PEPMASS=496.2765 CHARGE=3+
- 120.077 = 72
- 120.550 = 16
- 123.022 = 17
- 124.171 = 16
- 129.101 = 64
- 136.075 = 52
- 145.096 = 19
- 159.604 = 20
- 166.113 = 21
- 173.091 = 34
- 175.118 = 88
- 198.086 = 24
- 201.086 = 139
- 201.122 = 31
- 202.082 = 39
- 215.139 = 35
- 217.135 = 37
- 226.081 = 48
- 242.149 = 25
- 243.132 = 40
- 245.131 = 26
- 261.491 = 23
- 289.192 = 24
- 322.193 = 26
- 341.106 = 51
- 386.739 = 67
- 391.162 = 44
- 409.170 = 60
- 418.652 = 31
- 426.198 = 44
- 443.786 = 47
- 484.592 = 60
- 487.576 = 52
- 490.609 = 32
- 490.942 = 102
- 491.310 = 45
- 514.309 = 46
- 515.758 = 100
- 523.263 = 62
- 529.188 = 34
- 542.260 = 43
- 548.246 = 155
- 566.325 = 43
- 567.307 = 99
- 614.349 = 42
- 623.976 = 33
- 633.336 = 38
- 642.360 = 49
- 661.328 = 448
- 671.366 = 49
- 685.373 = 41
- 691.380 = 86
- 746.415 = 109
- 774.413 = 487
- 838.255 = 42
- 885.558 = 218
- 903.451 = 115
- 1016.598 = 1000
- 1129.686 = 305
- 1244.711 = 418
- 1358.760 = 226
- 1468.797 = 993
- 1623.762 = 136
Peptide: QNDIMLLQLSRR
Conf.: 0.99
Calculated mass: 1485.8086 Da
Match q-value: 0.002
From protein: Cathepsin G (CTSG, P08311)
Residues: 106-117
Organism: Homo sapiens
Precursor neutral mass: 1485.808 Da
Order taken from the database: L7-S10
Peak labels:
- 120.077 = 72 = ?
- 120.550 = 16 = ?
- 123.022 = 17 = ?
- 124.171 = 16 = ?
- 129.101 = 64 = ?
- 136.075 = 52 = ?
- 145.096 = 19 = ?
- 159.604 = 20 = ?
- 166.113 = 21 = y2++
- 173.091 = 34 = ?
- 175.118 = 88 = y1+
- 198.086 = 24 = ?
- 201.086 = 139 = ?
- 201.122 = 31 = ?
- 202.082 = 39 = ?
- 215.139 = 35 = ?
- 217.135 = 37 = ?
- 226.081 = 48 = b2-NH3+
- 242.149 = 25 = ?
- 243.132 = 40 = ?
- 245.131 = 26 = ?
- 261.491 = 23 = ?
- 289.192 = 24 = ?
- 322.193 = 26 = ?
- 341.106 = 51 = b3-NH3+
- 386.739 = 67 = y6++
- 391.162 = 44 = ?
- 409.170 = 60 = ?
- 418.652 = 31 = ?
- 426.198 = 44 = ?
- 443.786 = 47 = ?
- 484.592 = 60 = ?
- 487.576 = 52 = ?
- 490.609 = 32 = ?
- 490.942 = 102 = ?
- 491.310 = 45 = ?
- 514.309 = 46 = y4-NH3+
- 515.758 = 100 = ?
- 523.263 = 62 = ?
- 529.188 = 34 = ?
- 542.260 = 43 = ?
- 548.246 = 155 = ?
- 566.325 = 43 = ?
- 567.307 = 99 = ?
- 614.349 = 42 = y10-NH3++
- 623.976 = 33 = ?
- 633.336 = 38 = ?
- 642.360 = 49 = y5-NH3+
- 661.328 = 448 = ?
- 671.366 = 49 = y11-NH3++
- 685.373 = 41 = ?
- 691.380 = 86 = ?
- 746.415 = 109 = ?
- 774.413 = 487 = ?
- 838.255 = 42 = ?
- 885.558 = 218 = y7+
- 903.451 = 115 = ?
- 1016.598 = 1000 = y8+
- 1129.686 = 305 = y9+
- 1244.711 = 418 = y10+
- 1358.760 = 226 = y11+
- 1468.797 = 993 = ?
- 1623.762 = 136 = ?

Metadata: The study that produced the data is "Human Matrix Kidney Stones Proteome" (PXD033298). Taxonomy: Homo sapiens. Recorded for this sample: material: kidney matrix stone; clinical group: nephrolithiasis; extract: guanidine HCl/EDTA protein extract, tryptic digest. Proteins were proteolysed with trypsin. Mass spectrometer used: Orbitrap Fusion.